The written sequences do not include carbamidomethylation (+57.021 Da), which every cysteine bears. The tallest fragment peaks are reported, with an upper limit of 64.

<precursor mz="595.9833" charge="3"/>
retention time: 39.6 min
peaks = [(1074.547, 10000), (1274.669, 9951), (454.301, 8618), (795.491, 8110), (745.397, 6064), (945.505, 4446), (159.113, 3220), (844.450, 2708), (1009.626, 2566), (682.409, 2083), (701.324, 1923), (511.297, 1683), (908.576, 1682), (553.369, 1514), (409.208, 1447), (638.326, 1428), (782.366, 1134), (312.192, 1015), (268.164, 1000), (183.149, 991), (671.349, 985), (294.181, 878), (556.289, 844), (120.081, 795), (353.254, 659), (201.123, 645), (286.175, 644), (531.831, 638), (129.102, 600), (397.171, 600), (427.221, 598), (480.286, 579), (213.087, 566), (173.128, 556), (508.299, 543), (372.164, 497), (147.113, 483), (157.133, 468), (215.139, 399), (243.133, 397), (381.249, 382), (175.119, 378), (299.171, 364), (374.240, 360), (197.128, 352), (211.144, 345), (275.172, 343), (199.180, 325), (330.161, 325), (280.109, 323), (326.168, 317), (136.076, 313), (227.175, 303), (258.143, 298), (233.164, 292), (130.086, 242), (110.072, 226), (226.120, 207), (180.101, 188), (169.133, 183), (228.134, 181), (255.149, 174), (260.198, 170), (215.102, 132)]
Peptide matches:
  SVDPITVETVFSHVQK (0.99)
Theoretical neutral mass: 1784.9309 Da
Error: -1.6 ppm
Explained intensity: 50%
Cleavages seen: 8 of 15
Protein: pyruvate decarboxylase (PPAR00522_LOCUS7740, A0A7S0YE52)
Observed mass: 1784.928 Da
Stretches of unproven order: S1-I5, T6-V7, T9-V10, F11-S12
Matched peaks:
1074.547 → y9
1274.669 → y11
745.397 → y6
945.505 → y8
159.113 → a2
511.297 → y4
312.192 → internal-PIT
183.149 → internal-PI-CO
294.181 → internal-PIT-H2O
120.081 → imm(F)
201.123 → internal-TV
129.102 → y1-H2O
213.087 → internal-DP
173.128 → internal-TV-CO
372.164 → internal-FSH
147.113 → y1
215.139 → internal-IT
374.240 → y3
197.128 → internal-IT-H2O
211.144 → internal-PI
275.172 → y2
326.168 → internal-DPI
258.143 → y2-NH3
130.086 → y1-NH3
110.072 → imm(H)
228.134 → internal-VQ
215.102 → internal-VD

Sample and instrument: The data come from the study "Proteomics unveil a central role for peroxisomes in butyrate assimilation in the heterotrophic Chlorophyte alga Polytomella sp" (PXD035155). Biological source: Polytomella sp. SAG 198.80. Cleaved with trypsin. The instrument was Q Exactive HF.